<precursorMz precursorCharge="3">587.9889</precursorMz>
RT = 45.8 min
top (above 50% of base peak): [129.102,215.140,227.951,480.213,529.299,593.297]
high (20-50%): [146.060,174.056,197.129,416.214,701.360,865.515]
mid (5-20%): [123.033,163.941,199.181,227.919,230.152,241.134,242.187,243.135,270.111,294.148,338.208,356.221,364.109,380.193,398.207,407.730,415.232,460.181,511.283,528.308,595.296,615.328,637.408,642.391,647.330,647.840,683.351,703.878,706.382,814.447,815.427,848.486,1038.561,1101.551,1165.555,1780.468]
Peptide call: EILLKGPDW[Trp->Kynurenin]ILGEM[Oxidation]K, very likely
Modifications: oxidation to kynurenine on W9 and oxidation on M14
Calculated mass: 1760.9383 Da
Precursor mass error: +3.7 ppm
Share of listed intensity explained: 56%
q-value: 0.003
Protein: NADH dehydrogenase [ubiquinone] flavoprotein 1, mitochondrial (Ndufv1, Q91YT0)
Residues: 67-81
Observed mass: 1760.945 Da
Order not shown by the fragments: E1-I2, G6-W9, G12-E13, M14-K15
Explained peaks:
* 129.102 = y1-H2O
* 215.140 = a2
* 230.152 = y2-CH4SO
* 243.135 = b2
* 270.111 = GPD internal
* 294.148 = y2
* 338.208 = b3-H2O
* 356.221 = b3
* 398.207 = KGPD internal
* 416.214 = y4-CH4SO
* 460.181 = GPDW[Trp->Kynurenin] internal
* 480.213 = y4
* 529.299 = y5-CH4SO
* 593.297 = y5
* 615.328 = y11-CH4SO^2
* 647.330 = y11^2
* 703.878 = y12^2
* 706.382 = y6
* 848.486 = b8-H2O
* 1038.561 = b9-H2O
* 1165.555 = y10

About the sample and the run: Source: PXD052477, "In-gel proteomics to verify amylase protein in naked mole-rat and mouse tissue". The study covers Mus musculus and Heterocephalus glaber. Experimental condition: extract: in-gel tryptic digest. Proteins were cut into peptides with trypsin. The instrument was Orbitrap Exploris 480, and the fragmentation method was HCD.